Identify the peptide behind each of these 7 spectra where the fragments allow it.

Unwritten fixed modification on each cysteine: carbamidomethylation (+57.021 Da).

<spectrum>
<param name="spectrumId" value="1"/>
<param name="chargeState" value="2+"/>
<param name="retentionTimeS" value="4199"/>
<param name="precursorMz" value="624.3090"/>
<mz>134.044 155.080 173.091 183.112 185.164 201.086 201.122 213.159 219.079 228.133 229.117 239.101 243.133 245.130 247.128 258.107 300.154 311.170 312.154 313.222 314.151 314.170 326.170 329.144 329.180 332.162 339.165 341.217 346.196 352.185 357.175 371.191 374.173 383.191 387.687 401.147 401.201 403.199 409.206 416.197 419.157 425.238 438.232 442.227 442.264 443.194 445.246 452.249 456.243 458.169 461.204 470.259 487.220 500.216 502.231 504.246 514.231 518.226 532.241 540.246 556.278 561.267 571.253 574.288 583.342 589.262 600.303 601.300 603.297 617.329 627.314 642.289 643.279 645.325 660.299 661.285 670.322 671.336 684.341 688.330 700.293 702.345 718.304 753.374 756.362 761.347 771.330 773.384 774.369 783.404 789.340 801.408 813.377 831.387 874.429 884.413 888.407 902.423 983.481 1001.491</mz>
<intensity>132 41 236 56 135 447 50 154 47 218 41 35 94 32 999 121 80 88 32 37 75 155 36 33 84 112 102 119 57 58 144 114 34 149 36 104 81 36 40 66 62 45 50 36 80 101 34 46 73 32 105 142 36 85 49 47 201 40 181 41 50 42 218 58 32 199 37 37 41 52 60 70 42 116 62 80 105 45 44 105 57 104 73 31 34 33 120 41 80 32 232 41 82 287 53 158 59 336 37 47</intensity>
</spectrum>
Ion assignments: 134.044 y_1 | 247.128 y_2 | 346.196 y_3 | 603.297 y_6 | 201.086 b_2 | 314.170 b_3 | 401.201 b_4 | 532.241 b_5 | 645.325 b_6 | 774.369 b_7 | 831.387 b_8 | 902.423 b_9 | 1001.491 b_10 | 229.117 y_2-H2O | 456.243 y_5-H2O | 383.191 b_4-H2O | 514.231 b_5-H2O | 627.314 b_6-H2O | 756.362 b_7-H2O | 813.377 b_8-H2O | 884.413 b_9-H2O | 983.481 b_10-H2O | 173.091 a_2 | 504.246 a_5 | 617.329 a_6 | 874.429 a_9 | 183.112 IS-H2O internal | 185.164 VL-CO internal | 201.122 IS internal | 213.159 VL internal | 219.079 SM internal | 228.133 GAV internal | 243.133 EI internal | 245.130 ML internal | 258.107 EGA internal | 300.154 LEG internal | 314.151 ISM-H2O internal | 332.162 ISM internal | 341.217 GAVL internal | 357.175 EGAV internal | 371.191 LEGA internal | 374.173 MLE internal | 445.246 ISML internal | 461.204 EISM internal
Top hit: AEISMLEGAVLD
Posterior probability: 0.99
Calculated monoisotopic mass: 1246.6115 Da | Specificity: one end was not made by the enzyme

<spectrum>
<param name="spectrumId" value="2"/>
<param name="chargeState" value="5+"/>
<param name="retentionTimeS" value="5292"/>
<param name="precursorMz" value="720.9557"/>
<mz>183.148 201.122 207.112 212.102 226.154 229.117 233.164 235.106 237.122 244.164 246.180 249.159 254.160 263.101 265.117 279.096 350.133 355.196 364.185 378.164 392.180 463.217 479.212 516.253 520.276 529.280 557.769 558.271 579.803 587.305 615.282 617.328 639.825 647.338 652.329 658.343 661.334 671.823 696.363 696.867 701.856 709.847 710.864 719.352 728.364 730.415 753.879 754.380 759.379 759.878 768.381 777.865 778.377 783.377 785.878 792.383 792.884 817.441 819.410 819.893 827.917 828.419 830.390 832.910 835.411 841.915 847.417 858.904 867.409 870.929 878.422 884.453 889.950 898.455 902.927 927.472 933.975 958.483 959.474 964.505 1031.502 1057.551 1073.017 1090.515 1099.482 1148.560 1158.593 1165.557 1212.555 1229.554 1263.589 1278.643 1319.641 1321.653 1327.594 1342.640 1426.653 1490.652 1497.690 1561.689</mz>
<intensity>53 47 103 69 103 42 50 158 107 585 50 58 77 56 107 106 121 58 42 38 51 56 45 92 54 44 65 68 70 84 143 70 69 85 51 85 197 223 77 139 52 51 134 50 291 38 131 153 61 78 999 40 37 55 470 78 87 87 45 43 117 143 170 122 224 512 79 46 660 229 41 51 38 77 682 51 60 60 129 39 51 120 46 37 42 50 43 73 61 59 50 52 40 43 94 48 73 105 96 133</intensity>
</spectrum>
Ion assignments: 244.164 y_2 | 520.276 y_4 | 557.769 y_8++ | 1229.554 y_9 | 615.282 y_9++ | 1342.640 y_10 | 671.823 y_10++ | 728.364 y_11++ | 785.878 y_12++ | 867.409 y_13++ | 902.927 y_14++ | 959.474 y_15++ | 1090.515 y_17++ | 1148.560 y_28+++ | 254.160 b_2 | 587.305 b_4 | 658.343 b_5 | 830.390 b_7 | 958.483 b_8 | 1057.551 b_9 | 529.280 b_9++ | 1158.593 b_10 | 579.803 b_10++ | 1321.653 b_11 | 661.334 b_11++ | 710.864 b_12++ | 768.381 b_13++ | 841.915 b_14++ | 898.455 b_15++ | 933.975 b_16++ | 1073.017 b_18++ | 226.154 y_2-H2O | 355.196 y_3-H2O | 1165.557 y_9-CH4SO | 1278.643 y_10-CH4SO | 639.825 y_10-CH4SO++ | 696.363 y_11-CH4SO++ | 753.879 y_12-CH4SO++ | 835.411 y_13-CH4SO++ | 870.929 y_14-CH4SO++ | 927.472 y_15-CH4SO++ | 1263.589 y_20-NH3++ | 652.329 b_11-H2O++ | 701.856 b_12-H2O++ | 759.379 b_13-H2O++ | 832.910 b_14-H2O++ | 889.950 b_15-NH3++ | 201.122 VT internal | 207.112 AY-CO internal | 229.117 DI internal | 235.106 AY internal | 237.122 TY-CO internal | 263.101 DF internal | 265.117 TY internal | 279.096 YD internal | 350.133 AYD internal | 364.185 VTY internal | 378.164 YVD internal | 392.180 YDI internal | 463.217 LAYD internal | 479.212 TYVD internal | 558.271 y_8++ iso1 | 696.867 y_11-CH4SO++ iso1 | 754.380 y_12-CH4SO++ iso1 | 759.878 b_13-H2O++ iso1
Top hit: RPWFAGDKVTYVDFLAYDILDQYRM[Oxidation]FEPK as its M+1 isotope
Posterior probability: 0.99
Calculated monoisotopic mass: 3598.7595 Da

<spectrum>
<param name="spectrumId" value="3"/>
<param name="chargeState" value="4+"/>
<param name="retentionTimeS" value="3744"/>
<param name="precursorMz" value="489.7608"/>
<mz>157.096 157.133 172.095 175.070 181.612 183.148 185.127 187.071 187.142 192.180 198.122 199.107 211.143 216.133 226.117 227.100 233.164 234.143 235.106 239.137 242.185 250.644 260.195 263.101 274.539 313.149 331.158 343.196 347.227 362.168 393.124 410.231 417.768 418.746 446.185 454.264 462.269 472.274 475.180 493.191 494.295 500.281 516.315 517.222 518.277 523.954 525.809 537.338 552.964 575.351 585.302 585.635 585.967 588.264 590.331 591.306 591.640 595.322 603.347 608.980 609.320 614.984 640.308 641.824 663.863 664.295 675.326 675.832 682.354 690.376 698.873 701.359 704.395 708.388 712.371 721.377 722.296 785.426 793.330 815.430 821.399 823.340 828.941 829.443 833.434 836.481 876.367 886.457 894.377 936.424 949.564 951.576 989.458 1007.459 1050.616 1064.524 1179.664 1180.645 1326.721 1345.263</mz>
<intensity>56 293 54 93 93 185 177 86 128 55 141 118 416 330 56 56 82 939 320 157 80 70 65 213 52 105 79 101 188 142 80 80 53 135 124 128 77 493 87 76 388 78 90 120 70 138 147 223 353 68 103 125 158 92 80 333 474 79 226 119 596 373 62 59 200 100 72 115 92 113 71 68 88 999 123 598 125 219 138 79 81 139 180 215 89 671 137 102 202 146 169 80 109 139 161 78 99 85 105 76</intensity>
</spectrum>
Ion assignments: 234.143 y_2 | 347.227 y_3 | 494.295 y_4 | 609.320 y_5 | 708.388 y_6 | 836.481 y_7 | 418.746 y_7++ | 949.564 y_8 | 1050.616 y_9 | 525.809 y_9++ | 1179.664 y_10 | 590.331 y_10++ | 1326.721 y_11 | 663.863 y_11++ | 721.377 y_12++ | 785.426 y_13++ | 523.954 y_13+++ | 828.941 y_14++ | 552.964 y_14+++ | 886.457 y_15++ | 591.306 y_15+++ | 614.984 y_16+++ | 185.127 b_2 | 1007.459 b_9 | 216.133 y_2-H2O | 239.137 y_4-NH3++ | 690.376 y_6-H2O | 410.231 y_7-NH3++ | 712.371 y_12-H2O++ | 989.458 b_9-H2O | 157.133 a_2 | 187.071 AD internal | 235.106 DF-CO internal | 242.185 LK internal | 263.101 DF internal | 313.149 DSK-H2O internal | 331.158 DSK internal | 343.196 KVD internal | 362.168 VDF internal | 446.185 DSKD internal | 472.274 ETLK internal | 493.191 DFET internal | 591.640 y_15+++ iso1 | 829.443 y_14++ iso1
Top hit: IADSKDFETLKVDFLSK
Posterior probability: 0.75

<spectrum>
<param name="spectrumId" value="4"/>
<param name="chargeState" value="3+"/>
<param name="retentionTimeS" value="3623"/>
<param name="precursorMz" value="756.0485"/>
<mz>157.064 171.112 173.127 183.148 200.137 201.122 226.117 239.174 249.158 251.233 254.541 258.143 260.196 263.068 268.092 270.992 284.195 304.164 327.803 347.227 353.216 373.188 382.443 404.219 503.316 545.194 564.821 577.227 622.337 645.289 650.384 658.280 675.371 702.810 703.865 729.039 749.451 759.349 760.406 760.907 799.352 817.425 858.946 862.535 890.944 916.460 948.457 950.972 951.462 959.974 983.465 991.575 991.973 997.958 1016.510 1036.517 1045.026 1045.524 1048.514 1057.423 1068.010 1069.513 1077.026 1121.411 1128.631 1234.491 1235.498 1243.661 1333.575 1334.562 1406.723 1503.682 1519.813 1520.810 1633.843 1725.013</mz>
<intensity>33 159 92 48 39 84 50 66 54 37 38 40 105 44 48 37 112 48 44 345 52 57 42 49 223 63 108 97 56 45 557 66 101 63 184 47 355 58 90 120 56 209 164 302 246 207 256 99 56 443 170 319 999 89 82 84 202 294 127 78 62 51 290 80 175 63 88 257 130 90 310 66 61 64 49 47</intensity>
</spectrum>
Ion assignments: none made
Top hit: unknown

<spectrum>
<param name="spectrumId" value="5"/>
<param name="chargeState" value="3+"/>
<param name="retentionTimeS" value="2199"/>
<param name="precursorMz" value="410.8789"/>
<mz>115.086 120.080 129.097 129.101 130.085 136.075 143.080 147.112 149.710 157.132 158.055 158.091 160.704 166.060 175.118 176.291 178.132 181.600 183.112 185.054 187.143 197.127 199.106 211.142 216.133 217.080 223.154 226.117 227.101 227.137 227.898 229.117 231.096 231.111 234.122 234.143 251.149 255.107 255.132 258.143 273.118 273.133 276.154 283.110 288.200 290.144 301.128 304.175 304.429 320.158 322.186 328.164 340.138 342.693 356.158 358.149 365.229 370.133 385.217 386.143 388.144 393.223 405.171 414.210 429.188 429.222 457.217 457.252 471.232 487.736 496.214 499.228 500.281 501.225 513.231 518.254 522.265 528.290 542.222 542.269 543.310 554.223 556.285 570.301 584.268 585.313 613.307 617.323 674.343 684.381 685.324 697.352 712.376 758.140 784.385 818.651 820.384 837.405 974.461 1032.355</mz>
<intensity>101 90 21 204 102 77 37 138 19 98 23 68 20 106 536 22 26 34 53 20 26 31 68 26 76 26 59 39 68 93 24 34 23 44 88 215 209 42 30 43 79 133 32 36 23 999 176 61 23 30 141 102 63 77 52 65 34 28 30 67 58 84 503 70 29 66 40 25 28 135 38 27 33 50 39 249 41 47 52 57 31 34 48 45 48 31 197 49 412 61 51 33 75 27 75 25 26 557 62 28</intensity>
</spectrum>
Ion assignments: 175.118 y_1 | 290.144 y_2 | 405.171 y_3 | 518.254 y_4 | 617.323 y_5 | 674.343 y_6 | 837.405 y_7 | 974.461 y_8 | 487.736 y_8++ | 143.080 b_2 | 393.223 b_4 | 556.285 b_5 | 613.307 b_6 | 712.376 b_7 | 158.091 y_1-NH3 | 273.118 y_2-NH3 | 388.144 y_3-NH3 | 501.225 y_4-NH3 | 820.384 y_7-NH3 | 115.086 a_2 | 365.229 a_4 | 528.290 a_5 | 585.313 a_6 | 684.381 a_7 | 223.154 IH-CO internal | 229.117 ID internal | 251.149 IH internal | 273.133 HY-CO internal | 301.128 HY internal | 320.158 YGV internal | 322.186 AIH internal | 358.149 HYG internal | 414.210 IHY internal | 457.217 HYGV internal | 471.232 IHYG internal | 136.075 imm Y
Top hit: AAIHYGVIDDR as its M+1 isotope
Posterior probability: 0.99
Calculated monoisotopic mass: 1228.6200 Da

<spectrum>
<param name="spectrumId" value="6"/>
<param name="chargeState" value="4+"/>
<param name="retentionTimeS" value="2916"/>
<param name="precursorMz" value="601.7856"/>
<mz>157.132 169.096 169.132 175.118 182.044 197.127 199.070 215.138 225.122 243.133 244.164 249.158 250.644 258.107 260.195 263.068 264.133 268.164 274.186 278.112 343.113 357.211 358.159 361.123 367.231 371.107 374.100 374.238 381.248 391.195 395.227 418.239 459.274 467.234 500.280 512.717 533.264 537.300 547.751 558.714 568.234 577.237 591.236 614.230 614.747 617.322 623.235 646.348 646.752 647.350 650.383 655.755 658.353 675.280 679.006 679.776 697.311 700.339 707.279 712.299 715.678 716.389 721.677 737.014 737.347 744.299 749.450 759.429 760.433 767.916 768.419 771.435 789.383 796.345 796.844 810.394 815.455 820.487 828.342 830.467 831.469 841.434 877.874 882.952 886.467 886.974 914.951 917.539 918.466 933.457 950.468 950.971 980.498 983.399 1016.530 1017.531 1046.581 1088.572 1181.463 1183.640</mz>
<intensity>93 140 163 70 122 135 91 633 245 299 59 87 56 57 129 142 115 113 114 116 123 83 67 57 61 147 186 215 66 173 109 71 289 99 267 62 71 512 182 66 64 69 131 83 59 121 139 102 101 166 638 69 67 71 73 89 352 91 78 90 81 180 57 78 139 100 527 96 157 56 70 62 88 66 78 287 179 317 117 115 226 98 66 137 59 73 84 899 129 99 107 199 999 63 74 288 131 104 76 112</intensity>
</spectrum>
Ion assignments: 260.195 y_2 | 374.238 y_3 | 537.300 y_4 | 650.383 y_5 | 749.450 y_6 | 820.487 y_7 | 917.539 y_8 | 459.274 y_8++ | 1046.581 y_9 | 1183.640 y_10 | 767.916 y_13++ | 914.951 y_15++ | 950.468 y_16++ | 243.133 b_2 | 358.159 b_3 | 679.776 b_11++ | 744.299 b_12++ | 828.342 b_14++ | 877.874 b_15++ | 357.211 y_3-NH3 | 225.122 b_2-H2O | 215.138 a_2 | 268.164 PAV internal | 381.248 PAVL internal | 391.195 LYN internal | 658.353 PAVLYN internal | 768.419 y_13++ iso1 | 950.971 y_16++ iso1
Top hit: IEDM[Oxidation]AMM[Dioxidation]THLHEPAVLYNLK
Posterior probability: 0.60
Other possibilities: IEDM[Oxidation]AM[Dioxidation]MTHLHEPAVLYNLK, probability 0.25
The fragments leave the site open.

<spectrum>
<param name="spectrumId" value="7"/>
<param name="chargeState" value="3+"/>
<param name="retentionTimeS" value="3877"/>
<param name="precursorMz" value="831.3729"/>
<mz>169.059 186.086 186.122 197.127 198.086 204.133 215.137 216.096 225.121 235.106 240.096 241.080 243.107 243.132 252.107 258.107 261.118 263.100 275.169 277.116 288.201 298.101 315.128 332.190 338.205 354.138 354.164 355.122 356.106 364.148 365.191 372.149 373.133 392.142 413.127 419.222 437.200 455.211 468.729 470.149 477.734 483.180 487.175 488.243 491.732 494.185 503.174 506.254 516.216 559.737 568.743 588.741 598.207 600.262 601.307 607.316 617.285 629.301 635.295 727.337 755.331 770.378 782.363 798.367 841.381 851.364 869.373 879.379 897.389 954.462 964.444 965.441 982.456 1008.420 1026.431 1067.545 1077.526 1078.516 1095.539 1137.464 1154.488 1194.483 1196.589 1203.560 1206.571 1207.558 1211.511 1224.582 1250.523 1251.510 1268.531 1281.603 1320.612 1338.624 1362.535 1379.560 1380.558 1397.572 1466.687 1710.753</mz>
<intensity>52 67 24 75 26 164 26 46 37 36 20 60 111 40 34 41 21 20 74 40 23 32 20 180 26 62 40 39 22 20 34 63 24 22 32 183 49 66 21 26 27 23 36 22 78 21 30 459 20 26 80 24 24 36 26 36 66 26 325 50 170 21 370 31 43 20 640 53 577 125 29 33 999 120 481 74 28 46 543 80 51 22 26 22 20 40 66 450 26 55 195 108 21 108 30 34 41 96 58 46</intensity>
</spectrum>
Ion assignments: 204.133 y_2 | 275.169 y_3 | 332.190 y_4 | 419.222 y_5 | 506.254 y_6 | 635.295 y_7 | 782.363 y_8 | 897.389 y_9 | 1026.431 y_10 | 1154.488 y_11 | 1211.511 y_12 | 1268.531 y_13 | 1397.572 y_14 | 225.121 b_2 | 354.164 b_3 | 455.211 b_4 | 755.331 b_6 | 869.373 b_7 | 982.456 b_8 | 491.732 b_8++ | 1095.539 b_9 | 1224.582 b_10 | 1281.603 b_11 | 1338.624 b_12 | 1466.687 b_13 | 798.367 b_14++ | 1710.753 b_15 | 186.122 y_2-H2O | 488.243 y_6-H2O | 617.285 y_7-H2O | 879.379 y_9-H2O | 1008.420 y_10-H2O | 1137.464 y_11-NH3 | 568.743 y_11-H2O++ | 1194.483 y_12-NH3 | 1250.523 y_13-H2O | 1251.510 y_13-NH3 | 1379.560 y_14-H2O | 1380.558 y_14-NH3 | 437.200 b_4-H2O | 600.262 b_5-H2O | 851.364 b_7-H2O | 964.444 b_8-H2O | 1077.526 b_9-H2O | 1078.516 b_9-NH3 | 1206.571 b_10-H2O | 1207.558 b_10-NH3 | 1320.612 b_12-H2O | 197.127 a_2 | 727.337 a_6 | 841.381 a_7 | 954.462 a_8 | 1067.545 a_9 | 1196.589 a_10 | 186.086 GQ internal | 198.086 SGA-H2O internal | 215.137 IE-CO internal | 216.096 SGA internal | 235.106 DF-CO internal | 240.096 QE-H2O internal | 243.107 GGQ internal | 243.132 IE internal | 252.107 HN internal | 258.107 QE internal | 263.100 DF internal | 277.116 FE internal | 315.128 GQE internal | 355.122 QED-H2O internal | 364.148 FES internal | 365.191 HNL internal | 372.149 EGGQ internal | 373.133 QED internal | 392.142 EDF internal | 516.216 TYHN internal | 965.441 b_8-H2O iso1
Top hit: [Glu->pyro-Glu]-EIETYHNLLEGGQEDFESSGAGK
Posterior probability: 0.45

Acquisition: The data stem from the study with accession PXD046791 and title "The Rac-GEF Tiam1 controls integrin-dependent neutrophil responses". This sample is of Mus musculus origin. Recorded for this sample: material: neutrophils; treatment: fMLP; bait GST-Rac1-G15A; extract: GST-Rac1-G15A pull-down, high-pH reversed-phase fractions. Proteins were digested with trypsin. Instrument = Orbitrap Fusion Lumos; fragmentation = HCD.